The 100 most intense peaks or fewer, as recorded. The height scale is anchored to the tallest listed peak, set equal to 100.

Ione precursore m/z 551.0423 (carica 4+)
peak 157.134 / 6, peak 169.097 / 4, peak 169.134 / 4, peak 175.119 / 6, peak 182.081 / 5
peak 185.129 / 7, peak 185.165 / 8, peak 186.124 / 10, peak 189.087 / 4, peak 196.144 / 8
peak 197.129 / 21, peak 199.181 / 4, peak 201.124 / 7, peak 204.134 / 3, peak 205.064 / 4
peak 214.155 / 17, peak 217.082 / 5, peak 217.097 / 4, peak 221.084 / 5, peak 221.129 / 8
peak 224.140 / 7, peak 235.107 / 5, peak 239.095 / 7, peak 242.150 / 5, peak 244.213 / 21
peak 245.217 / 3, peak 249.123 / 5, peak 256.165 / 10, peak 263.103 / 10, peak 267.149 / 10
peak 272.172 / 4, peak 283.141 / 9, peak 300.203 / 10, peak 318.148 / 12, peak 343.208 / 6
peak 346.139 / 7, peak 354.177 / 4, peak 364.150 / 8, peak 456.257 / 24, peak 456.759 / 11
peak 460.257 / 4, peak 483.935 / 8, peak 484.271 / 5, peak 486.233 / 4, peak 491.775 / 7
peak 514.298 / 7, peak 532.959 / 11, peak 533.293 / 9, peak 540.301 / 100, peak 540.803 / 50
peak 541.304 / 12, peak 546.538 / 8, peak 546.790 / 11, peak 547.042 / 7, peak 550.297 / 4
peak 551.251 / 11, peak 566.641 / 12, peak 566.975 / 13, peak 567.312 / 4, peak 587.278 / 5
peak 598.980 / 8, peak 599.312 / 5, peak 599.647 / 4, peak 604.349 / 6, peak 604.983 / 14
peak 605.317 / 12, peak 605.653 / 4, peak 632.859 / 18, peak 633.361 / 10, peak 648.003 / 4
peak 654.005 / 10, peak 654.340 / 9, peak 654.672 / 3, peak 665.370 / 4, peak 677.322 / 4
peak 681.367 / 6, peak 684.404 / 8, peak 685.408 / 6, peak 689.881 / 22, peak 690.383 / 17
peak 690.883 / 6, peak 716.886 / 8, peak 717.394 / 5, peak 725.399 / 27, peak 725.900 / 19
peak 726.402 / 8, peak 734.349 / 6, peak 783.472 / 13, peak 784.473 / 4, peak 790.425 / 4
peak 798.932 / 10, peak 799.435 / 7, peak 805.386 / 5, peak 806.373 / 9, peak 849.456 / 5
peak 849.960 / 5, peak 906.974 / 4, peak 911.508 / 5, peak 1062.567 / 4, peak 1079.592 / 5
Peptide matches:
- QLFDTFANGKPAPESLGRPR | 99%
Modified residues: none; Formula: C98H153N29O29; Theoretical neutral mass: 2200.1389 Da; Mass error: +0.5 ppm; Share of listed intensity explained: 74%; Bonds covered: 14 of 19; Measured neutral mass: 2200.140 Da; Order taken from the database: Q1-L2, P13-E14, S15-R18
Annotated peaks: internal PA (169.097) | y1 (175.119) | internal GK (186.124) | internal DT-28 (189.087) | internal SL (201.124) | a2 (214.155) | internal DT (217.082) | internal TF-28 (221.129) | b2-18 (224.140) | internal FD-28 (235.107) | b2 (242.150) | internal TF (249.123) | internal FD (263.103) | y2 (272.172) | y6^2 (343.208) | internal FDT-18 (346.139) | internal FDT (364.150) | y8^2 (456.257) | y8^2 13C (456.759) | y13^3 (460.257) | y14^3 (483.935) | y14^3 13C (484.271) | b4-18 (486.233) | y9^2 (491.775) | y15^3 (532.959) | y15^3 13C (533.293) | y10^2 (540.301) | y10^2 13C (540.803) | y10^2 13C2 (541.304) | parent-18^4 (546.538) | parent-17^4 (546.790) | parent-17^4 13C (547.042) | y16^3 (566.641) | y16^3 13C (566.975) | y16^3 13C2 (567.312) | b5-18 (587.278) | y11^2 (604.349) | y17^3 (604.983) | y17^3 13C (605.317) | y17^3 13C2 (605.653) | y12^2 (632.859) | y12^2 13C (633.361) | y18^3 (654.005) | y18^3 13C (654.340) | y18^3 13C2 (654.672) | y13-17^2 (681.367) | y13^2 (689.881) | y13^2 13C (690.383) | y13^2 13C2 (690.883) | y14-17^2 (716.886) | y14-17^2 13C (717.394) | y14^2 (725.399) | y14^2 13C (725.900) | y14^2 13C2 (726.402) | b6-18 (734.349) | y15-17^2 (790.425) | y15^2 (798.932) | y15^2 13C (799.435) | b7-18 (805.386) | b7-17 (806.373) | y16^2 (849.456) | y16^2 13C (849.960) | y17^2 (906.974) | y8 (911.508) | y10-17 (1062.567) | y10 (1079.592)

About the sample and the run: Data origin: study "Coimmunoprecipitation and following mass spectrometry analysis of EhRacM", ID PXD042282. The sample was sourced from Entamoeba histolytica HM-1:IMSS. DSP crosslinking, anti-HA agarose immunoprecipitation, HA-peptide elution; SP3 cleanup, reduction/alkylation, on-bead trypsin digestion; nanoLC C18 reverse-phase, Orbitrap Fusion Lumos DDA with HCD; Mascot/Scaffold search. The sample: strain: HM-1:IMSS; material: trophozoites; genotype: empty vector (pEhEx-HA mock); treatment: DSP crosslinking; medium: BIS medium; extract: anti-HA co-immunoprecipitation eluate. Protease used: trypsin. Data acquired on Orbitrap Fusion Lumos.